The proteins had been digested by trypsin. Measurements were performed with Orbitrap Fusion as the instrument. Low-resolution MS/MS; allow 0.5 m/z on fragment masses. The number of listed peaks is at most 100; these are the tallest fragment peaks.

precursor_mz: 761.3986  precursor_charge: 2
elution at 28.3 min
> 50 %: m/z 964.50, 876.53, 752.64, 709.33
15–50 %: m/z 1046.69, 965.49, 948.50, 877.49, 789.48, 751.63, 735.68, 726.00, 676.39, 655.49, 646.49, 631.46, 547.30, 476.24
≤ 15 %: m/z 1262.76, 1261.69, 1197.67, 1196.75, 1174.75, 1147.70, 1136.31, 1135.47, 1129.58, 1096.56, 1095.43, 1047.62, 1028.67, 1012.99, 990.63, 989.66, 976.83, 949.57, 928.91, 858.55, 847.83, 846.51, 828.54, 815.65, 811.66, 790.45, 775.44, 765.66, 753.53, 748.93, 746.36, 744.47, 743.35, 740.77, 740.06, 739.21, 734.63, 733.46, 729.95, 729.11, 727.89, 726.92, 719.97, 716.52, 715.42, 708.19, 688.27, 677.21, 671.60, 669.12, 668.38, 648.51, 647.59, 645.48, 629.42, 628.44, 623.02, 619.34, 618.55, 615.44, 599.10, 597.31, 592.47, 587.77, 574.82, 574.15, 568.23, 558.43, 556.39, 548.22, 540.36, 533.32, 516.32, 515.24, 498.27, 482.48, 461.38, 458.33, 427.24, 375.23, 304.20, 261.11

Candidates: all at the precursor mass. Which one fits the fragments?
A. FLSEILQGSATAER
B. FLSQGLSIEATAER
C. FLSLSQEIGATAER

Select B (FLSQGLSIEATAER).

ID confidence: 99%
Assignments:
261.11 → b2
304.20 → y2
375.23 → y3
476.24 → y4 or b4
515.24 → b5-18
516.32 → b5-17
533.32 → b5
547.30 → y5
548.22 → y5 M+1
628.44 → b6-18
631.46 → y12^2
646.49 → b6
676.39 → y6
677.21 → y6 M+1
715.42 → b7-18
733.46 → b7
752.64 → precursor-18^2
789.48 → y7
790.45 → y7 M+1
828.54 → b8-18
846.51 → b8
858.55 → y8-18
876.53 → y8
877.49 → y8 M+1
989.66 → y9
990.63 → y9 M+1
1046.69 → y10
1047.62 → y10 M+1
1129.58 → b11-18
1147.70 → b11
1174.75 → y11
1261.69 → y12
1262.76 → y12 M+1